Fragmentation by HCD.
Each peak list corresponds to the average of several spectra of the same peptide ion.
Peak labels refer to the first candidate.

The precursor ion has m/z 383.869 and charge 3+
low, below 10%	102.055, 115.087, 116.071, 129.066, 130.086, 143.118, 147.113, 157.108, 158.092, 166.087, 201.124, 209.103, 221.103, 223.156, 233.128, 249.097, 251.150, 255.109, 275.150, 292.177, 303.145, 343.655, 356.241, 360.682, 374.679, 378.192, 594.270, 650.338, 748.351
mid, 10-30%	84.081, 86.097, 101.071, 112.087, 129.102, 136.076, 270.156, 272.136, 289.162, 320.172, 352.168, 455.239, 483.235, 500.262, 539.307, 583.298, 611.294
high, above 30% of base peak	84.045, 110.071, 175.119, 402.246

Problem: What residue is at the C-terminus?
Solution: The residue is arginine (R).

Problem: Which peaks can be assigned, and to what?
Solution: Q-NH3 immonium 84.045, L/I immonium 86.097, Q immonium 101.071, H immonium 110.071, R-NH3 immonium 112.087, Y immonium 136.076, y1-H2O+ 157.108, y1-NH3+ 158.092, y1+ 175.119, int(HL-CO) 223.156, int(HL) 251.150, y4++ 270.156, y2-NH3+ 272.136, y2+ 289.162, a2+ 292.177, b2-NH3+ 303.145, b2+ 320.172, b5++ 374.679, precursor-NH3+++ 378.192, y3+ 402.246, a3+ 455.239, b3+ 483.235, y4+ 539.307, a4+ 583.298, b4-NH3+ 594.270, b4+ 611.294, y5-NH3+ 650.338, b5+ 748.351

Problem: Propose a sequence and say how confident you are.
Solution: RYYQHLNR, very strong, 99%

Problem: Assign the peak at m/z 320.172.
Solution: What appears at m/z 320.172 is b2+, namely the first 2 residues (RY), charge 1+.

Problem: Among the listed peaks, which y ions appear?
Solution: y1, y2, y3 and y4.

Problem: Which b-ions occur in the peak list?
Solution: b2, b3, b4 and b5.